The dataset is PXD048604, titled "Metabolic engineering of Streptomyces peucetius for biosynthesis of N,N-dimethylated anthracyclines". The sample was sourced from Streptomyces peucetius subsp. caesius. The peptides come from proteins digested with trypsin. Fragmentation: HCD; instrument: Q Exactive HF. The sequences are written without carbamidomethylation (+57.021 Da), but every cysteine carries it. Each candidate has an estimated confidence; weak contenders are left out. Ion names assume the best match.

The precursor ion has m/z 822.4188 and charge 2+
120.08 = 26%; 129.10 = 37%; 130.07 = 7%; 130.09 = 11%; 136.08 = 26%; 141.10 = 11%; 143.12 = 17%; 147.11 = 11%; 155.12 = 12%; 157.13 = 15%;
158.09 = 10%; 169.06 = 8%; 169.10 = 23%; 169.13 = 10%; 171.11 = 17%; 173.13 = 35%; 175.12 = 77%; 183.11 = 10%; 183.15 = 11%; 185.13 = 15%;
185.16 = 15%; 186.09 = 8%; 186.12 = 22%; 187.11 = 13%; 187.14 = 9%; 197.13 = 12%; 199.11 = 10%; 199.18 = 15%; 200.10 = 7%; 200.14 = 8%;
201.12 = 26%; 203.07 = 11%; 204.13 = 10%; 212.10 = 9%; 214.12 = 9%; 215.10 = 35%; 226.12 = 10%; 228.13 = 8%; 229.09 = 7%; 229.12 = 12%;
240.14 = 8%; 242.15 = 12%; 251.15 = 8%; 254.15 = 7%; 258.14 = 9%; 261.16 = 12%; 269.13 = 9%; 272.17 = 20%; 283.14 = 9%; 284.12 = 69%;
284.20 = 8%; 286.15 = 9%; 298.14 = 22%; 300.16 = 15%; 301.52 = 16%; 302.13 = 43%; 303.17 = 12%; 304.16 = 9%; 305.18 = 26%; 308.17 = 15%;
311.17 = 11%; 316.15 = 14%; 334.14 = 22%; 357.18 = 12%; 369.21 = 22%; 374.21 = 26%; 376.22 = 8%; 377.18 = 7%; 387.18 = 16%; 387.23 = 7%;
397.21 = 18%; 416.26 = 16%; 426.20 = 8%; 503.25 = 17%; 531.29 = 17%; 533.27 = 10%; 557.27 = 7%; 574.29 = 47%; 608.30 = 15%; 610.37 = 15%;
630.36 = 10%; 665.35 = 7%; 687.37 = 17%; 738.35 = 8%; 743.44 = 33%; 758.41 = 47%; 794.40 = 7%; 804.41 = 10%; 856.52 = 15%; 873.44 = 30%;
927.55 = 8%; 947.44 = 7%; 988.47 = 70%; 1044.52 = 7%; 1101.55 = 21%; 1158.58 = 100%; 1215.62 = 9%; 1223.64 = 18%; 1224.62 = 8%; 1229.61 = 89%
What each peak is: y1 +R (175.12), y2 +Q (303.17), y3 +A (374.21), y4 +E (503.25), y5 +A (574.29), y6 +I (687.37), y7 +A (758.41), y8 +D (873.44), y9 +D (988.47), y10 +L (1101.55), y11 +G (1158.58), y12 +A (1229.61), b2 +VD (215.10), b3 +S (302.13), y1-NH3 (158.09), y2-NH3 (286.15), y5-NH3 (557.27), b3-H2O (284.12), b4-H2O (397.21), a2 (187.11), int GL-CO (143.12), int IA-CO (157.13), int GL (171.11), int SI-CO (173.13), int SI-H2O (183.11), int IA (185.13), int AQ (200.10), int SI (201.12), int DS (203.07), int LD (229.12), int IAG (242.15), int DSI-H2O (298.14), int DAI (300.16), int DSI (316.15), int AGLD (357.18), int DSIA (387.18)
Peptide matches:
1. VDSIAGLDDAIAEAQR (very high)
PTMs: none | Formula: C68H114N20O27 | Theoretical neutral mass: 1642.8162 Da | Precursor mass error: +4.1 ppm | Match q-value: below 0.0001 | Precursor neutral mass: 1642.823 Da | Order taken from the database: V1-D2